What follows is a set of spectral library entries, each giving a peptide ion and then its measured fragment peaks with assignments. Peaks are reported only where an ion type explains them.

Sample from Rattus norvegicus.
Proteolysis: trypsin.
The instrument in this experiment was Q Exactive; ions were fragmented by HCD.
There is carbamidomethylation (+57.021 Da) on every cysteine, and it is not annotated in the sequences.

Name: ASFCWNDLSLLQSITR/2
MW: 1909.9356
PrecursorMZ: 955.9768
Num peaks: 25
159.092 15 imm(W)
175.119 14 y1
276.167 24 y2
288.134 26 b3-18
306.144 7 b3
308.106 19 int FC
319.123 18 int CW-28
347.117 12 int CW
389.251 11 y3
438.181 10 a4
461.161 7 int CWN
466.175 13 b4
476.282 44 y4
576.188 12 int CWND
604.341 43 y5
717.425 51 y6
830.508 40 y7
917.541 97 y8
1030.626 54 y9
1145.652 57 y10
1242.671 10 y11-17
1259.694 100 y11
1428.753 8 y12-17
1445.774 64 y12
1605.799 14 y13
Match probability: 0.99